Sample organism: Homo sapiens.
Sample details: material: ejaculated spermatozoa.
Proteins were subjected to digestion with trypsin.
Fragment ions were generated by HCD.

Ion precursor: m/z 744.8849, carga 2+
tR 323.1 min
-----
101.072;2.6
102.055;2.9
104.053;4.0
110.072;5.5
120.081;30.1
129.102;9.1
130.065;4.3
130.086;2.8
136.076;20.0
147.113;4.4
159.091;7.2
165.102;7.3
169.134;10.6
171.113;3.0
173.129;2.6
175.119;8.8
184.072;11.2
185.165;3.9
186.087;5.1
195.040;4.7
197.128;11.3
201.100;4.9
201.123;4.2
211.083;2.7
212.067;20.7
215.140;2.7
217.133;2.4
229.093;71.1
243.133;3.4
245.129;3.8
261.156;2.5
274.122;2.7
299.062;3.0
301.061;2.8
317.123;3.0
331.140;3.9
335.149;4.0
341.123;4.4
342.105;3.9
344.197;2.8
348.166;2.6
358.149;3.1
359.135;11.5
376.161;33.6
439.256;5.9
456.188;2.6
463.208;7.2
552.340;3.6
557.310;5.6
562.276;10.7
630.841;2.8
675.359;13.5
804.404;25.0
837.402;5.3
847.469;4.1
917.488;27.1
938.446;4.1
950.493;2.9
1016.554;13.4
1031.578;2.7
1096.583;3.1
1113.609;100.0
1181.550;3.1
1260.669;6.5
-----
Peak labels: y1+ 175.12; y2+ 335.15; y3+ 463.21; y4+ 562.28; y5+ 675.36; y6+ 804.40; y7+ 917.49; y8+ 1016.55; y9+ 1113.61; y9++ 557.31; y10+ 1260.67; y10++ 630.84; b2+ 229.09; b3+ 376.16; y9-NH3+ 1096.58; b2-H2O+ 211.08; b2-NH3+ 212.07; b3-H2O+ 358.15; b3-NH3+ 359.14; b4-NH3+ 456.19; a2+ 201.10; a3+ 348.17; internal PV-CO 169.13; internal PV 197.13; internal IE-CO 215.14; internal FP-CO 217.13; internal IE 243.13; internal FP 245.13; internal FPV 344.20; internal PVIE 439.26; internal PVIEI 552.34; immonium Q 101.07; immonium E 102.06; immonium F 120.08
Hits:
1. NNFPVIEIVQC(+57.02)R | 99%
Modified residues: carbamidomethylation on C11; Precursor mass error: -0.2 ppm; Explained intensity: 76%; Source protein: Prostate and testis expressed protein 1 (PATE1, Q8WXA2); Protein positions: 38-49; Protein's organism: Homo sapiens; Order not shown by the fragments: none